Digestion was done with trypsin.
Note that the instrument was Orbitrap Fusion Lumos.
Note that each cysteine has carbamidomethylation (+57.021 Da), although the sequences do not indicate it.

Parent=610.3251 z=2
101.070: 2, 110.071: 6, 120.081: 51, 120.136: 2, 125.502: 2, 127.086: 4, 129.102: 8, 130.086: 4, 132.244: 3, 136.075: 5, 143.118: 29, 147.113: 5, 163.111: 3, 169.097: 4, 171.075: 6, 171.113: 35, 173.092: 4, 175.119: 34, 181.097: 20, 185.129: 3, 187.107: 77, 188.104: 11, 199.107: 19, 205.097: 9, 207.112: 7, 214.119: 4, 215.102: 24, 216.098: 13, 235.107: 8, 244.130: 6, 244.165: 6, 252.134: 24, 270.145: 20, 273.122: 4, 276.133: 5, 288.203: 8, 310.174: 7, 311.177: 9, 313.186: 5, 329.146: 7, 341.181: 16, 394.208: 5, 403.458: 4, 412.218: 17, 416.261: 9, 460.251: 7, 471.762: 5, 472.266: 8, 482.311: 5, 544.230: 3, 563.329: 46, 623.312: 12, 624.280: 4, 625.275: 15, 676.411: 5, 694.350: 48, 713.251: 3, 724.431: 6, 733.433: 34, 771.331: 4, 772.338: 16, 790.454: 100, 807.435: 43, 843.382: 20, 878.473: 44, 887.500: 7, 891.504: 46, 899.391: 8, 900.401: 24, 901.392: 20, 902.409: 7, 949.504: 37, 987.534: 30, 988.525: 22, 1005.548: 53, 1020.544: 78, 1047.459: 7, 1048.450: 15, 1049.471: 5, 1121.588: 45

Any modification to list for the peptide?
Modifications to report: none.

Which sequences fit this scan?
DVNTGGIFQLR (almost certain)

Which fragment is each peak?
790.454 y7; 187.107 a2; 1005.548 y9; 120.081 imm(F); 891.504 y8; 563.329 y4; 175.119 y1; 733.433 y6; 987.534 y9-H2O; 215.102 b2; 988.525 y9-NH3; 216.098 internal TGG; 416.261 y3; 288.203 y2; 329.146 b3; 676.411 y5; 544.230 b6; 101.070 imm(Q)

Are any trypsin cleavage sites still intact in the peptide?
The peptide contains none.

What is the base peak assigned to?
The identity of the m/z 790.454 peak is y7: the last 7 residues (GGIFQLR), charge 1+.